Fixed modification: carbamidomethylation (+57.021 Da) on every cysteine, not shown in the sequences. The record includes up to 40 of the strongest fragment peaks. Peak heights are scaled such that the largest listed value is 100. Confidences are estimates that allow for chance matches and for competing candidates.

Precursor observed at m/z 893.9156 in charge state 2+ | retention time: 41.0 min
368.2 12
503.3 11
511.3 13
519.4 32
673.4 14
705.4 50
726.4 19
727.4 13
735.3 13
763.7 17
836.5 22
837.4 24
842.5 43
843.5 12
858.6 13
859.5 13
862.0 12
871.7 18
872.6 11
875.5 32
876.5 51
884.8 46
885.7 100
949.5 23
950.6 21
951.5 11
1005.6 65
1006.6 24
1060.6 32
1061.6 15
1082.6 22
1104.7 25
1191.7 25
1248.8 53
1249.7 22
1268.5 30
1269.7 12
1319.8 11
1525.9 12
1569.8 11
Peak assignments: y5 (519.4) | y6 +W (705.4) | y7 +H (842.5) | y8 +Y (1005.6) | y8^2 (503.3) | y9 +V (1104.7) | y10 +S (1191.7) | y11 +G (1248.8) | y13^2 +GY (735.3) | y14 +G (1525.9) | y14^2 (763.7) | b10 (1082.6) | b11 +W (1268.5) | b14 +STL (1569.8) | a5 (511.3) | p-H2O^2 (884.8) | y7 M+1 (843.5) | y8 M+1 (1006.6) | y11 M+1 (1249.7)
Match: CTGGYGSVYHWSTLAK (high)
Mods: only the fixed ones; Chemical formula: C80H115N21O24S; Precursor mass error: +1.2 ppm; Bond coverage: 10 of 15; Protein match: Succinate dehydrogenase (sdhA, A0A9X5LTU8); Residues: 238-253; Observed mass: 1785.817 Da

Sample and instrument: Taxonomy: Cutibacterium granulosum DSM 20700. Digested with trypsin. The measurements used Orbitrap Fusion Lumos as the mass spectrometer and CID for fragmentation. Expect fragment mass errors of up to 0.5 m/z.